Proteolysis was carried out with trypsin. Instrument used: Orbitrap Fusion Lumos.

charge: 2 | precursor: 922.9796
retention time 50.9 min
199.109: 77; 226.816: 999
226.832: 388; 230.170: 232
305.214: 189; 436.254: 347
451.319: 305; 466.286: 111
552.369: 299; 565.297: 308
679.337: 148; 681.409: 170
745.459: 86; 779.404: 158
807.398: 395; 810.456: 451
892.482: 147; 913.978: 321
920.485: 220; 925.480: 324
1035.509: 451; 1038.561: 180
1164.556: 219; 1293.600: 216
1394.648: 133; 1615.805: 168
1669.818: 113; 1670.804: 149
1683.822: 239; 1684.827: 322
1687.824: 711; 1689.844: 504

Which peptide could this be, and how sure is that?
[+304.2071]-MENQIDEETK[+304.2071]
Assignment confidence: 99%

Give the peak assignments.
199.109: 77 [n/a]; 226.816: 999 [n/a]
226.832: 388 [n/a]; 230.170: 232 [n/a]
305.214: 189 [intact tag]; 436.254: 347 [b1]
451.319: 305 [y1]; 466.286: 111 [n/a]
552.369: 299 [y2]; 565.297: 308 [b2]
679.337: 148 [b3]; 681.409: 170 [y3]
745.459: 86 [n/a]; 779.404: 158 [a4]
807.398: 395 [b4]; 810.456: 451 [y4]
892.482: 147 [a5]; 913.978: 321 [precursor-H2O++]
920.485: 220 [b5]; 925.480: 324 [y5]
1035.509: 451 [b6]; 1038.561: 180 [y6]
1164.556: 219 [b7]; 1293.600: 216 [b8]
1394.648: 133 [b9]; 1615.805: 168 [n/a]
1669.818: 113 [n/a]; 1670.804: 149 [n/a]
1683.822: 239 [n/a]; 1684.827: 322 [n/a]
1687.824: 711 [n/a]; 1689.844: 504 [n/a]

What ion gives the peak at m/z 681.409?
The ion at m/z 681.409 is y3, corresponding to the last 3 residues (ETK), charge 1+.

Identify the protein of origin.
Ribosomal protein uS12 methylthiotransferase RimO (rimO, Q6MGT1), residues 358 to 367.